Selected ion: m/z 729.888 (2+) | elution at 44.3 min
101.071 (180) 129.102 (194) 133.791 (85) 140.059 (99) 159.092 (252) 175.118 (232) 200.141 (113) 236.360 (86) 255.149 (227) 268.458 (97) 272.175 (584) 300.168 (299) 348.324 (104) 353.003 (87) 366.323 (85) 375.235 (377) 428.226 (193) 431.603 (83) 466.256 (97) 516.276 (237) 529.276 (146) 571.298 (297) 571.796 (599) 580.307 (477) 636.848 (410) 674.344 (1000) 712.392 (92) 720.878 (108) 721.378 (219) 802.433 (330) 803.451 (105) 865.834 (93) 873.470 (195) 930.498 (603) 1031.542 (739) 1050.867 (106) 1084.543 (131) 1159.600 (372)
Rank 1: WLQTGAKPSDTVR
Estimated confidence: 0.99
Other candidates: none
PTMs: none
Calculated monoisotopic mass: 1457.7627 Da
Bonds covered: 9 of 12
Protein: Small ribosomal subunit protein bS16 (rpsP, A0ABM5LWE6)
Measured neutral mass: 1457.761 Da
Fragment annotation:
mz,ion
101.071,immonium Q
159.092,immonium W
175.118,y1
272.175,a2
300.168,b2
375.235,y3
428.226,b3
516.276,y10++
529.276,b4
571.298,y11-H2O++
571.796,y11-NH3++
580.307,y11++
636.848,y12++
674.344,y6
720.878,precursor-H2O++
721.378,precursor-NH3++
802.433,y7
873.470,y8
930.498,y9
1031.542,y10
1084.543,b10
1159.600,y11

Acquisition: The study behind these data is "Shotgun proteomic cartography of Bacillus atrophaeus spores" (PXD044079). The sample was prepared from Bacillus atrophaeus ATCC 9372. Sample conditions: strain: ATCC 9372; material: spores; extract: SDS-PAGE single band, trypsin digest. Proteins were proteolysed with trypsin. For these measurements the instrument was Q Exactive HF.